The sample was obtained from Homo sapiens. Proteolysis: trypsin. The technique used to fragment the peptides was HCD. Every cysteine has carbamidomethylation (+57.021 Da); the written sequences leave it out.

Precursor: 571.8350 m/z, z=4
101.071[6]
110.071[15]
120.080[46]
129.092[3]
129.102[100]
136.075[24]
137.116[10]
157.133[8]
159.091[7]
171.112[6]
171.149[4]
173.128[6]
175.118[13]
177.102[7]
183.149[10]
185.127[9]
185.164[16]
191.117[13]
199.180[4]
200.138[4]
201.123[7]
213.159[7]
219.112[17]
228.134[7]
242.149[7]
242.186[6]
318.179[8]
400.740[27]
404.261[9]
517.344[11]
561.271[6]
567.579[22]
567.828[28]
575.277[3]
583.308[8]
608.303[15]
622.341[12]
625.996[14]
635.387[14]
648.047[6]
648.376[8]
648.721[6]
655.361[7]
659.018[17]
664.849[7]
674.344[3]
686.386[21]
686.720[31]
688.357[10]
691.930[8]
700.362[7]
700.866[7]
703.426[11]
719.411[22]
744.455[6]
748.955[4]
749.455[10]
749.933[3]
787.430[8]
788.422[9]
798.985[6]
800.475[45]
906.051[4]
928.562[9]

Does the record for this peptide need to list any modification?
The answer is no.

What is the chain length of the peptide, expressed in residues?
Length: 19 residues.

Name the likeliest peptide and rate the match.
KVDMSKVNLEVIKPWITKR - 0.99

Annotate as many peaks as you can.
{"immonium W": 159.091, "y1": 175.118, "y6++": 400.740, "y3": 404.261, "y4": 517.344, "b5": 561.271, "precursor-NH3++++": 567.579, "precursor-NH3++++ isotope": 567.828, "b11++": 622.341, "y10++": 635.387, "y16+++": 648.047, "y16+++ isotope": 648.376, "y17+++": 686.386, "y17+++ isotope": 686.720, "y11++": 691.930, "y5": 703.426, "y18+++": 719.411, "y12++": 748.955, "b7": 788.422, "y6": 800.475, "y15++": 906.051, "y7": 928.562}

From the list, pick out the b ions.
b5, b7 and b11.

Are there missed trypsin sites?
Cleavage was missed after K1, K6 and K18, for a total of 3.